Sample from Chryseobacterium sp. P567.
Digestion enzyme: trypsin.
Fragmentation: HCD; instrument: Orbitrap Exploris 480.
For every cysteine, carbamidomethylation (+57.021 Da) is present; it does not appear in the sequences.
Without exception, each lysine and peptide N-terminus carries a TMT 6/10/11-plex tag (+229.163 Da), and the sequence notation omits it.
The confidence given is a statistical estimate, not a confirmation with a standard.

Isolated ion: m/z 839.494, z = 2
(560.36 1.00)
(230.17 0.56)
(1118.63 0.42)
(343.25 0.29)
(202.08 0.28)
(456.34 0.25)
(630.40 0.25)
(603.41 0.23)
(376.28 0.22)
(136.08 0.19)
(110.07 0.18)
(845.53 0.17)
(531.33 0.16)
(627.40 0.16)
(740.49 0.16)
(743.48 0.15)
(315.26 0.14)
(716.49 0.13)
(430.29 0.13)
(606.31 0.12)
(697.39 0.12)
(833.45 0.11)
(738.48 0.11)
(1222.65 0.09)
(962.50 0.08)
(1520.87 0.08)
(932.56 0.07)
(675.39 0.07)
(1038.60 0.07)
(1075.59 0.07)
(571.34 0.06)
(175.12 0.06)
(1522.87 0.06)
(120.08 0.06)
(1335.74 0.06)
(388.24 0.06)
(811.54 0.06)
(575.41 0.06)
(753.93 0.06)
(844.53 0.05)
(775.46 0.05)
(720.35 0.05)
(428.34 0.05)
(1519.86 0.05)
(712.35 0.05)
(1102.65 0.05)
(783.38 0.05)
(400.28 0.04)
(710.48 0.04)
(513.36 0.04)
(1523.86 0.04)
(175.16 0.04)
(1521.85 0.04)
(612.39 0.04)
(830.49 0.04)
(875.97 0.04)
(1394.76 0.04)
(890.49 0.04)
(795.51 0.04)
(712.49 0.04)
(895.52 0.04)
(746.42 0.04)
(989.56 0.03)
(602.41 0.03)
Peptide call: LLFLESADPSK 99%
Molecular formula: C72[13C]8H130N14[15N]2O22
Monoisotopic mass: 1676.9755 Da
Share of listed intensity explained: 55%
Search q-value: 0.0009
Measured neutral mass: 1676.973 Da
Stretches of unproven order: P9-S10
Matched peaks: immonium F 120.08 | tag ion 230.17 | a1 315.26 | b1 343.25 | y1 376.28 | a2 428.34 | b2 456.34 | y3 560.36 | a3 575.41 | b3 603.41 | y4 675.39 | b4 716.49 | y5 746.42 | precursor-H2O^2 830.49 | y6 833.45 | b5 845.53 | b6 932.56 | y7 962.50 | y8 1075.59 | b8 1118.63 | y9 1222.65 | y10 1335.74